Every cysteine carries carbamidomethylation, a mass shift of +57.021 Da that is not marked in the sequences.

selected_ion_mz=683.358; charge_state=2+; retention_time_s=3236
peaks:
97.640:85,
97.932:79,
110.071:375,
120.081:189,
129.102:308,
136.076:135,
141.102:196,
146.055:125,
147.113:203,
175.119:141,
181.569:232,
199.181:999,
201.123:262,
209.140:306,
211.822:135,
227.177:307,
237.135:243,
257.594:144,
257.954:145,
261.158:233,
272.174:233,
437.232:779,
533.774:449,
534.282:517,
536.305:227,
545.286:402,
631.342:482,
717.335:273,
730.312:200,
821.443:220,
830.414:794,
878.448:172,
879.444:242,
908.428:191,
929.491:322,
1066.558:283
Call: IWHVIGDHFNK - firm
Mods: none
Chemical formula: C65H92N18O15
Intensity explained: 55%
Cleavages seen: 7 of 10
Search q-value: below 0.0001
From protein: Brefeldin A-inhibited guanine nucleotide-exchange protein 2 (ARFGEF2, Q9Y6D5)
Residues whose order the peaks leave open: I1-W2, G6-D7, H8-F9
What each peak is: 110.071: imm(H) | 120.081: imm(F) | 129.102: y1-H2O | 147.113: y1 | 209.140: int. HV-CO | 237.135: int. HV | 261.158: y2 | 272.174: a2 | 437.232: b3 | 533.774: y9++ | 536.305: b4 | 545.286: y4 | 717.335: y6 | 821.443: b7 | 830.414: y7 | 929.491: y8 | 1066.558: y9

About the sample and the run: Biological source: Homo sapiens. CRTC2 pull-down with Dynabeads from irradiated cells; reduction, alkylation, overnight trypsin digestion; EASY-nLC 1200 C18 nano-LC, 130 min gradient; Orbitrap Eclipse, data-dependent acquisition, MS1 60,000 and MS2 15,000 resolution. Recorded for this sample: strain: HCCLM3; material: cells; treatment: ionizing irradiation; extract: CRTC2 pull-down, tryptic digest. Proteins were proteolysed with trypsin. Fragmentation was carried out by HCD, with Orbitrap Eclipse as the instrument.